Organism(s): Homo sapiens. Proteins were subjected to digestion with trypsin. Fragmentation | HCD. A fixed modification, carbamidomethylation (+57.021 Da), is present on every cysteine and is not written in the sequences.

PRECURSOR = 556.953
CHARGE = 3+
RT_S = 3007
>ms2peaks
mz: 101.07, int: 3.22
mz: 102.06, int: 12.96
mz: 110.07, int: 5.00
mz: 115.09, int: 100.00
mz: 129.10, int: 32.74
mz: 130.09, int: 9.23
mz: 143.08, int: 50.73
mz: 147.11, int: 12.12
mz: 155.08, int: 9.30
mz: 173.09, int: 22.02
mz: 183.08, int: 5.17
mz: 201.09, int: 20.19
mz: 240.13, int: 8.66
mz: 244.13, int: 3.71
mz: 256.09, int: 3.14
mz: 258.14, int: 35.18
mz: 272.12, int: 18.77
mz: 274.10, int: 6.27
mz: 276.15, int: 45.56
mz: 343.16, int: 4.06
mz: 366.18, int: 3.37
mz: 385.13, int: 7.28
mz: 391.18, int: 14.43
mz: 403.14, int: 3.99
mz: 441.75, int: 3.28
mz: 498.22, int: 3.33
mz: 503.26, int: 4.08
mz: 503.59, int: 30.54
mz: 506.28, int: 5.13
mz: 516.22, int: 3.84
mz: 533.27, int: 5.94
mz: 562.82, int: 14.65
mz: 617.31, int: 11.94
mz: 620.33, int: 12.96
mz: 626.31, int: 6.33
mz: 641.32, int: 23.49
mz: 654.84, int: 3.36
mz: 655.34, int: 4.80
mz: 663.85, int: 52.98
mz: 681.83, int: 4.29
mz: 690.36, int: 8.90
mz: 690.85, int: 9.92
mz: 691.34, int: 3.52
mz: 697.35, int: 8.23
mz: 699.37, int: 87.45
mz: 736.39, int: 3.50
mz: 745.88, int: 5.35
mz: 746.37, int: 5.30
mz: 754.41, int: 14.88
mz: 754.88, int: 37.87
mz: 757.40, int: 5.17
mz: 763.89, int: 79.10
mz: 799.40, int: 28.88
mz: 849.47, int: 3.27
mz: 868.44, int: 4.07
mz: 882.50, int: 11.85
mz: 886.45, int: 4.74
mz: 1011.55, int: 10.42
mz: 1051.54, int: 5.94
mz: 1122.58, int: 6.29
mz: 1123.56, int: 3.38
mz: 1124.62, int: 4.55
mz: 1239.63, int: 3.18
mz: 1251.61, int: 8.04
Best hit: AAQ(+0.98)ASDLEKIHLDEK
Probability: 99%
Other contenders: nothing close
PTMs: deamidation on Q3 | Monoisotopic mass: 1667.8366 Da | Intensity explained: 84% | Measured neutral mass: 1667.837 Da | Stretches of unproven order: H11-L12
Fragment ions:
a2 115.09
y12²⁺ 699.37
y13²⁺ 763.89
y11²⁺ 663.85
b2 143.08
y2 276.15
y13-H2O²⁺ 754.88
y2-H2O 258.14
y1-H2O 129.10
y14²⁺ 799.40
y5 641.32
int AQ(+0.98)-CO 173.09
int AQ(+0.98) 201.09
b3 272.12
y6 754.41
y9²⁺ 562.82
y3 391.18
E immonium 102.06
y10²⁺ 620.33
y1 147.11
y7 882.50
y8 1011.55
y12-NH3²⁺ 690.85
y1-NH3 130.09
y12-H2O²⁺ 690.36
b13²⁺ 697.35
int ASD 274.10
y14³⁺ 533.27
y8²⁺ 506.28
H immonium 110.07
y11-NH3²⁺ 655.34
y9 1124.62
b4 343.16
int Q(+0.98)ASD 403.14
a3 244.13
int HLD 366.18
y11-H2O²⁺ 654.84
y7²⁺ 441.75
int ASD-H2O 256.09